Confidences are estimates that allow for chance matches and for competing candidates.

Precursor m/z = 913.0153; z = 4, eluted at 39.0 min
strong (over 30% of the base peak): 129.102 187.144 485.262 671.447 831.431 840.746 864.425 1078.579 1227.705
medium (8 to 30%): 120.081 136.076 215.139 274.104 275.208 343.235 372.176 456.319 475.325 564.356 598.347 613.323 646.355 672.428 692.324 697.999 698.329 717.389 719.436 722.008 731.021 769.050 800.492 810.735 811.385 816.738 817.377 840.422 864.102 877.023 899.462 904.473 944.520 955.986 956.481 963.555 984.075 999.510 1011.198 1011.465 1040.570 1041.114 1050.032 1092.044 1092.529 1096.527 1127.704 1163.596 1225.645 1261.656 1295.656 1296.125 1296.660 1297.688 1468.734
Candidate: TIKITISKELPVNLTTVDLTGDAFDYEPVTVKK
Certainty: 0.90
Modified residues: none
Chemical formula: C166H274N38O53
Precursor mass error: +11.2 ppm
Intensity explained: 43%
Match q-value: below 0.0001
Source protein: DUF1573 domain-containing protein (Amuc_0191, B2UM86)
Protein positions: 144-176
Organism: Akkermansia muciniphila
Precursor neutral mass: 3648.032 Da
Stretches of unproven order: T1-I2, T5-L10, P11-V12, V17-D18, L19-T20, G21-A23, P28-V29, T30-V31
Peak assignments:
ion	m/z
y1-H2O	129.102
y6	671.447
y9	1078.579
a2	187.144
b18++	984.075
y10	1225.645
y8	963.555
F immonium	120.081
b4	456.319
b10	1127.704
y19++	1050.032
Y immonium	136.076
y23++	1261.656
y7	800.492
y13	1468.734
b2	215.139
y10++	613.323
y2	275.208
y21++	1163.596
b10++	564.356
y4	475.325
y18++	999.510
b13++	719.436
int. TGD	274.104
b16++	877.023
b3	343.235
Probable second peptide in the scan: LREEMNIPVFHDDQHGTAVISGAALLNAAELTGR [z=4] - y6 646.355, y7 717.389, y8 831.431, y9 944.520

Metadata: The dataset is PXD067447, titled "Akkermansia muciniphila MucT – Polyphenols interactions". Sample from Akkermansia muciniphila ATCC BAA-835. Sample details: strain: MucT (ATCC BAA-835); material: cells; medium: basal medium; treatment: vehicle control; time: 21 h. Digestion of the proteins employed trypsin. The spectra come from Orbitrap Exploris 480, and fragmentation was by HCD.